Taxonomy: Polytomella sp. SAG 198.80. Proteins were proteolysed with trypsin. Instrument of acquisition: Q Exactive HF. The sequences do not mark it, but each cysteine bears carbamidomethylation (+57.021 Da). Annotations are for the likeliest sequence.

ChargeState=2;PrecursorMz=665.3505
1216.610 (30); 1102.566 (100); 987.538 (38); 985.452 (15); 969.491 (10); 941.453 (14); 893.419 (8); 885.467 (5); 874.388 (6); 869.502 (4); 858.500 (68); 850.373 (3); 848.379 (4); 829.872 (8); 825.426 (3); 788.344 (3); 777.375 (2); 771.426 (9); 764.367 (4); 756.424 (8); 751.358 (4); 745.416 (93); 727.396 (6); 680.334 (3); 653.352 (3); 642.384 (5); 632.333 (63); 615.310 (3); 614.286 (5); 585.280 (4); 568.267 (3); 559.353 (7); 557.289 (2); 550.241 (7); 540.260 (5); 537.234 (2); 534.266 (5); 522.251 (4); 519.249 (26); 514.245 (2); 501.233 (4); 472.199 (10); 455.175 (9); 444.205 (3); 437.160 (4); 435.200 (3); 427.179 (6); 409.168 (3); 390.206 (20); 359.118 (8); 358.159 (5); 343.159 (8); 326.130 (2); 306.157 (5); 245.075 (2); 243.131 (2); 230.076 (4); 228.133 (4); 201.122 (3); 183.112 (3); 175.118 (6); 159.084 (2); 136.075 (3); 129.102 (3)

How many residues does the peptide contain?
Peptide length = 12 residues.

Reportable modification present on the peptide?
Modifications to report: none.

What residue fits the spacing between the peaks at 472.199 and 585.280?
Measured gap 113.081 versus residue mass 113.084: a match to leucine or isoleucine (L/I).

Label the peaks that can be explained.
175.12 -> y1, 390.21 -> y4, 519.25 -> y5, 632.33 -> y6, 745.42 -> y7, 858.50 -> y8, 987.54 -> y9, 1102.57 -> y10, 1216.61 -> y11, 228.13 -> b2, 343.16 -> b3, 472.20 -> b4, 585.28 -> b5, 615.31 -> y6-NH3, 326.13 -> b3-NH3, 455.18 -> b4-NH3, 444.21 -> a4, 557.29 -> a5, 230.08 -> internal ND, 243.13 -> internal EL, 245.08 -> internal DE, 358.16 -> internal DEL, 359.12 -> internal NDE

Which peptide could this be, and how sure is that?
LNDELLLEGSAR (very high, 99%)

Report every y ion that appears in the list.
y1, y4, y5, y6, y7, y8, y9, y10 and y11.

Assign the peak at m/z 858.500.
The signal at m/z 858.500 corresponds to y8, namely the last 8 residues (LLLEGSAR), charge 1+.